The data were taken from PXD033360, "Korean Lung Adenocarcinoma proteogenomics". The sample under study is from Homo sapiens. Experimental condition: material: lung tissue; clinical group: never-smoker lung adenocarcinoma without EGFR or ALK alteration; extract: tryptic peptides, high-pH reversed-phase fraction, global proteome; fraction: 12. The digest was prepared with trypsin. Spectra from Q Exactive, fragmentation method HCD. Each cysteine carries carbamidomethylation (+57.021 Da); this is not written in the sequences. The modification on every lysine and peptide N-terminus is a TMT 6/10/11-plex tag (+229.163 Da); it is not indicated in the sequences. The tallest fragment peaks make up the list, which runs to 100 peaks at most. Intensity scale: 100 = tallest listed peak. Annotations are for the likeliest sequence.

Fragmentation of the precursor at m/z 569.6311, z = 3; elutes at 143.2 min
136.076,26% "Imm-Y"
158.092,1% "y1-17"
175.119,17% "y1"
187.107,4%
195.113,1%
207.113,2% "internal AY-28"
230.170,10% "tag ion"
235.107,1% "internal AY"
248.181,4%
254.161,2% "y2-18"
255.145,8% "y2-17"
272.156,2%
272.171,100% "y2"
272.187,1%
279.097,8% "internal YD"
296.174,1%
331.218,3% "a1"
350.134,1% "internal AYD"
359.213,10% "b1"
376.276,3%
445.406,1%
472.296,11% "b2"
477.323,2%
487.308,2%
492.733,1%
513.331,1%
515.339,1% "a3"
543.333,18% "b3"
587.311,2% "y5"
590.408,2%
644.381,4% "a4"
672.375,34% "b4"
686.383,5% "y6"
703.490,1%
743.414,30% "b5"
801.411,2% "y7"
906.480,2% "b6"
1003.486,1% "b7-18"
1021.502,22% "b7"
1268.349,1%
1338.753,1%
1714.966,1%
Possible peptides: {"EIAEAYDVLSDPR": 0.99}
Molecular formula: C72[13C]4H120N17[15N]O26
Calculated mass: 1705.8726 Da
Share of listed intensity explained: 91%
Bonds covered: 10 of 12
Protein match: DnaJ homolog subfamily B member 1 (DNAJB1, P25685)
Organism: Homo sapiens
Stretches of unproven order: L9-D11